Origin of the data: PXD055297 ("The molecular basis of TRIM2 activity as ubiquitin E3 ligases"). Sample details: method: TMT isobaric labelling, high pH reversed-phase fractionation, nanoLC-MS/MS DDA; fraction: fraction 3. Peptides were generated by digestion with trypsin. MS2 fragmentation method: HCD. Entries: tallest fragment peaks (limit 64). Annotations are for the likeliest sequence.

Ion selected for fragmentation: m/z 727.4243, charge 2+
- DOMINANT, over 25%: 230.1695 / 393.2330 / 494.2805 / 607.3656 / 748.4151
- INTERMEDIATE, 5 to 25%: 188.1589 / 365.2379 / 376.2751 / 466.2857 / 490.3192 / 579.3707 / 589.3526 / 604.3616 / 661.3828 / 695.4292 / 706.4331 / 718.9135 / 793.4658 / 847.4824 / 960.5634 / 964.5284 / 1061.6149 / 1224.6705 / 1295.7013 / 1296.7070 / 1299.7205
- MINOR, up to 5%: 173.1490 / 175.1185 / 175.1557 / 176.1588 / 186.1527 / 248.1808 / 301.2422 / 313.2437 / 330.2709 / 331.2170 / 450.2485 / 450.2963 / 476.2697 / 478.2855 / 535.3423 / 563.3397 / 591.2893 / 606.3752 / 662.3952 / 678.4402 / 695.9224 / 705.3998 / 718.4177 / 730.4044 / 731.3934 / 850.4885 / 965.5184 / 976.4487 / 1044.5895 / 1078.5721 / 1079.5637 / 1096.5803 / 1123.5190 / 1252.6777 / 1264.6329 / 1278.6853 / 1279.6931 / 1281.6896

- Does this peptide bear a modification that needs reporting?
  Yes. Modification list: a TMT 6/10/11-plex tag on the N-terminus and a TMT 6/10/11-plex tag on K9.

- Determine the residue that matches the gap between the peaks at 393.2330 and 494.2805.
  The step is 101.0475; threonine (T) has residue mass 101.0477 and matches it.

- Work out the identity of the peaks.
  intact tag (230.1695), a1 (365.2379), y1 (376.2751), b1 (393.2330), a2 (466.2857), b2-H2O (476.2697), y2 (490.3192), b2 (494.2805), a3 (579.3707), b3-H2O (589.3526), y3 (604.3616), b3 (607.3656), y4 (661.3828), a4 (678.4402), b4 (706.4331), parent-H2O^2+ (718.4177), parent-NH3^2+ (718.9135), y5-H2O (730.4044), y5-NH3 (731.3934), y5 (748.4151), b5 (793.4658), y6 (847.4824), b6 (850.4885), y7 (960.5634), b7 (964.5284), y8-NH3 (1044.5895), y8 (1061.6149), b8 (1078.5721)

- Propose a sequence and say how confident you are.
  (tmt)-YTIVSGNNK(tmt) (prob. 0.99)

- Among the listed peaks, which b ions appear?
  b1, b2, b3, b4, b5, b6, b7 and b8.

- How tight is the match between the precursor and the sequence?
  The error is -0.1 ppm, given a calculated m/z of 727.4244.

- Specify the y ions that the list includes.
  y1, y2, y3, y4, y5, y6, y7 and y8.

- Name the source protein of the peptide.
  Protocadherin-9 (PCDH9, Q9HC56, Homo sapiens), residues 715 to 723 (shared; other genes: 1).